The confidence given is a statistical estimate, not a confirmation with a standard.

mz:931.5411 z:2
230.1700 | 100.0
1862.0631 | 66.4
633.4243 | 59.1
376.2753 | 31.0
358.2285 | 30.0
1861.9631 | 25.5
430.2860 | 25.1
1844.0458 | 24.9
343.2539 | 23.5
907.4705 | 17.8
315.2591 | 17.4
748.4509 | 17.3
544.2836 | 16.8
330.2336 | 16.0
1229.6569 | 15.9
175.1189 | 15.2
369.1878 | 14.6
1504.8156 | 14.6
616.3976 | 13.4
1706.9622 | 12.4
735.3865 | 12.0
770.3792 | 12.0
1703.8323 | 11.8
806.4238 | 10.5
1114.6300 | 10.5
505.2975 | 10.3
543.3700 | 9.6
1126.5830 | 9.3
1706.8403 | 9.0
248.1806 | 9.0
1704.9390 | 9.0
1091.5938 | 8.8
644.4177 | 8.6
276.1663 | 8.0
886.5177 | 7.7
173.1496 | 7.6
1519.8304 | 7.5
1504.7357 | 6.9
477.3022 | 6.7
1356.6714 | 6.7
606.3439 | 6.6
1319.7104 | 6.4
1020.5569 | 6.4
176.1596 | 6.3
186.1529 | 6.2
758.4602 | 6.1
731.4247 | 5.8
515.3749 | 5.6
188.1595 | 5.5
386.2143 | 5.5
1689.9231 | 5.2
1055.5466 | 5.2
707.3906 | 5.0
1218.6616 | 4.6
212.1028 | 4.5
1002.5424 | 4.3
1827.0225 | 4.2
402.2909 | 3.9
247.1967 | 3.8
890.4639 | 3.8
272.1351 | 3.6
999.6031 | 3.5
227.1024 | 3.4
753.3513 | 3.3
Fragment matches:
| m/z | ion |
|---|---|
| 230.1700 | whole tag |
| 315.2591 | a1 |
| 343.2539 | b1 |
| 376.2753 | y1 |
| 402.2909 | a2 |
| 430.2860 | b2 |
| 515.3749 | a3 |
| 543.3700 | b3 |
| 616.3976 | y3-NH3 |
| 633.4243 | y3 |
| 644.4177 | b4 |
| 731.4247 | y4-NH3 |
| 735.3865 | b11-NH3^2 |
| 748.4509 | y4 |
| 758.4602 | b5 |
| 886.5177 | b6 |
| 999.6031 | b7 |
| 1114.6300 | b8 |
| 1218.6616 | y8 |
| 1229.6569 | b9 |
| 1319.7104 | y9 |
| 1519.8304 | y11 |
| 1862.0631 | precursor |
Proposed peptide: (+229.16)-LSLTNQLDDTRK(+229.16) (0.99)
Formula: C74[13C]8H142N20[15N]2O26
Monoisotopic mass: 1861.0675 Da
Intensity explained: 54%
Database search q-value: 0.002
Measured neutral mass: 1861.068 Da
Order not shown by the fragments: T10-R11

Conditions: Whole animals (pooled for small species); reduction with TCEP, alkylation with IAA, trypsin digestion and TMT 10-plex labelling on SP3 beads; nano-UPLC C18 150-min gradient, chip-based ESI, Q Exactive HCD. Recorded for this sample: organism: Eulimnogammarus cyaneus; material: whole body; mixed conditions: heat shock (24.6 °C, 24 h), control 6 °C before and after exposition, pooled reference. Digest: trypsin. Measurements were performed with Q Exactive as the instrument. Fragment m/z values are singly charged equivalents where a charge could be assigned, and as recorded otherwise.